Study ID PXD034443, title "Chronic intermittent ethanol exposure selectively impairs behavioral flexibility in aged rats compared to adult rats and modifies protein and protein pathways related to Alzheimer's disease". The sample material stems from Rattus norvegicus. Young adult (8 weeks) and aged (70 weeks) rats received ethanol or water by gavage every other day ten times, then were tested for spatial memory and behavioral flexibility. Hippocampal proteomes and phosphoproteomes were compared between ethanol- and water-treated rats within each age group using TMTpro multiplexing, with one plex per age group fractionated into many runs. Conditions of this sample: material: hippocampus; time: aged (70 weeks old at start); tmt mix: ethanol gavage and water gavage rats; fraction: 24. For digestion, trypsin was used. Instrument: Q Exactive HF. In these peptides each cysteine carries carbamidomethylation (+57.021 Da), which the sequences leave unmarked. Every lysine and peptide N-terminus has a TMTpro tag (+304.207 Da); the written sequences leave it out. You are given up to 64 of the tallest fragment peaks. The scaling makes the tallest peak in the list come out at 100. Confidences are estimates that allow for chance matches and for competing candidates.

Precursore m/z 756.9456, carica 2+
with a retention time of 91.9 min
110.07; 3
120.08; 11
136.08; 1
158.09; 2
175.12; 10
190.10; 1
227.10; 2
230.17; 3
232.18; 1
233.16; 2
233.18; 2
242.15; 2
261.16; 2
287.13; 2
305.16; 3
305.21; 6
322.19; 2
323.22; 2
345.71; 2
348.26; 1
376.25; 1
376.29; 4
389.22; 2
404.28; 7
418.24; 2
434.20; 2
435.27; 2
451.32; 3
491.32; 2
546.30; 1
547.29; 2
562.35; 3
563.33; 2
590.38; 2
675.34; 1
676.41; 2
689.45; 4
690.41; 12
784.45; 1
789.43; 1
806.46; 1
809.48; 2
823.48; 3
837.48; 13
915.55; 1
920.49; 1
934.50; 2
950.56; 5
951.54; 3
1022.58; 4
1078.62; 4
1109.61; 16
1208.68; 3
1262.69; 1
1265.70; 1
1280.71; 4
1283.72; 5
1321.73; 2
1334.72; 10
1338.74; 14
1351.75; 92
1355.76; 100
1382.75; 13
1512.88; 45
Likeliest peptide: VSAQFLQLFR - very high
Calculated monoisotopic mass: 1511.8785 Da
Mass error: -1.2 ppm
Intensity explained: 37%
Bond coverage: 9 of 9
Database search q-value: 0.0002
Marked peaks: 120.08: Imm-F; 158.09: y1-NH3+; 175.12: y1+; 287.13: int. SAQ; 305.16: y2-NH3+; 305.21: whole tag; 322.19: y2+; 376.29: a1+; 389.22: int. QFL; 404.28: b1+; 418.24: y3-NH3+; 434.20: int. SAQF; 435.27: y3+; 491.32: b2+; 546.30: y4-NH3+; 562.35: b3+; 563.33: y4+; 676.41: y5+; 690.41: b4+; 806.46: y6-NH3+; 809.48: a5+; 823.48: y6+; 837.48: b5+; 950.56: b6+; 951.54: y7+; 1022.58: y8+; 1078.62: b7+; 1109.61: y9+; 1512.88: precursor+